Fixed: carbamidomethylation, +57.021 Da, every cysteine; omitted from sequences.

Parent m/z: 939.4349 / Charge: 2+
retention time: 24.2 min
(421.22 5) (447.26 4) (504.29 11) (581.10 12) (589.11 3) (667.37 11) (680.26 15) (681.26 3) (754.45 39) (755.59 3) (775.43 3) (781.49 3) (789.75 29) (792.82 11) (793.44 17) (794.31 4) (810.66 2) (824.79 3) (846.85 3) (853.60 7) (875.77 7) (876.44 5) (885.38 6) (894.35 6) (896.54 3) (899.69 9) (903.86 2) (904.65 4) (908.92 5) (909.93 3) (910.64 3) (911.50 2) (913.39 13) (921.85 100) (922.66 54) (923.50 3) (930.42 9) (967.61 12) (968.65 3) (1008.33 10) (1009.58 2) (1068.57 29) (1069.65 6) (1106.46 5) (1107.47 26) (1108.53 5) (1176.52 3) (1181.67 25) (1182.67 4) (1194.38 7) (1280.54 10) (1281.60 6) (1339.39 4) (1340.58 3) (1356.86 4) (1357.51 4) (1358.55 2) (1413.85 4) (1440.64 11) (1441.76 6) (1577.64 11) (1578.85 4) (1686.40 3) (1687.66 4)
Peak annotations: 421.22 = b4-NH3 | 447.26 = y4 | 504.29 = y5 | 581.10 = b5-NH3 | 667.37 = y6 | 680.26 = b6-NH3 | 681.26 = b6-NH3 13C | 754.45 = y7 | 755.59 = y7 13C | 789.75 = y14^2 | 793.44 = b7-NH3 | 794.31 = b7-NH3 13C | 853.60 = y8 | 894.35 = b8-NH3 | 930.42 = precursor-H2O^2 | 967.61 = y9 | 968.65 = y9 13C | 1008.33 = b9-NH3 | 1068.57 = y10 | 1069.65 = y10 13C | 1106.46 = b10-H2O | 1107.47 = b10-NH3 | 1108.53 = b10-NH3 13C | 1181.67 = y11 | 1182.67 = y11 13C | 1280.54 = y12 | 1281.60 = y12 13C | 1357.51 = b12-NH3 | 1358.55 = b12-NH3 13C | 1413.85 = b13-H2O | 1440.64 = y13 | 1441.76 = y13 13C | 1577.64 = y14
Candidate: QGDHCVLTNVSYGGTNR (0.99)
Theoretical neutral mass: 1876.8486 Da
Precursor error: +3.5 ppm
Order not fixed by the main ion series: Q1-D3, G14-R17

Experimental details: Recorded for this sample: organism: Thraustochytrium sp; strain: ATCC 26185; material: cells; treatment: NaCl 0 g/L. The proteins were cleaved with trypsin. The method of fragmentation was CID. The fragment scans are low resolution (about ±0.5 m/z).